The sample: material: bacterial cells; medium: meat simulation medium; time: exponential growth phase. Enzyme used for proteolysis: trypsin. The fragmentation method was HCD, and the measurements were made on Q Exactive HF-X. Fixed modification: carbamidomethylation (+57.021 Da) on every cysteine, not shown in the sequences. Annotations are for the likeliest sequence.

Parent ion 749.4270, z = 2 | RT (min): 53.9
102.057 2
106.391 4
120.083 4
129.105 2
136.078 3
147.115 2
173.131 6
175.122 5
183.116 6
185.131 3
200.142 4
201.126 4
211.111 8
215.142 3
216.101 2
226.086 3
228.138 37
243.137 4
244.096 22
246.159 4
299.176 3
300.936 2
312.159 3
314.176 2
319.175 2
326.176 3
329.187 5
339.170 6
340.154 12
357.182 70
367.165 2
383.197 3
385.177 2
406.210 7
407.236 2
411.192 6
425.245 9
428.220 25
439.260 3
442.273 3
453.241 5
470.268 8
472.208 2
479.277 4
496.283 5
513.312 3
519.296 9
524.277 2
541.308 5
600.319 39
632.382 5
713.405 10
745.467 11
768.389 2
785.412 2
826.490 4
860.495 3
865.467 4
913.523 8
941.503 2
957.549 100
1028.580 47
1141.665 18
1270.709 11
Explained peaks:
| m/z | ion |
|---|---|
| 957.55 | y9 |
| 357.18 | b3 |
| 1028.58 | y10 |
| 228.14 | b2 |
| 428.22 | int. NELA |
| 244.10 | int. NE |
| 1141.67 | y11 |
| 340.15 | b3-17 |
| 1270.71 | y12 |
| 745.47 | y7 |
| 519.30 | y5 |
| 470.27 | b4 |
| 211.11 | b2-17 |
| 406.21 | y4 |
| 339.17 | b3-18 |
| 183.12 | int. IS-18 |
| 173.13 | int. IS-28 |
| 329.19 | a3 |
| 453.24 | b4-17 |
| 541.31 | b5 |
| 175.12 | y1 |
| 632.38 | y6 |
| 243.14 | int. EL |
| 479.28 | y9^2 |
| 200.14 | a2 |
| 201.13 | int. IS |
| 226.09 | int. NE-18 |
| 215.14 | int. EL-28 |
| 860.50 | y8 |
| 513.31 | a5 |
| 442.27 | a4 |
| 439.26 | int. PDLI |
| 185.13 | int. LA |
| 326.18 | int. PDL |
| 314.18 | int. ELA |
| 216.10 | int. NE-28 |
| 524.28 | b5-17 |
| 319.18 | y3 |
| 102.06 | Imm-E |
ID: INELAPDLIISSGR
Probability: 0.99
Close rivals: none
Mods: none | Elemental formula: C65H112N18O22 | Calculated monoisotopic mass: 1496.8199 Da | Mass error: +13.1 ppm | Matched intensity: 79% | Cleavages seen: 11 of 13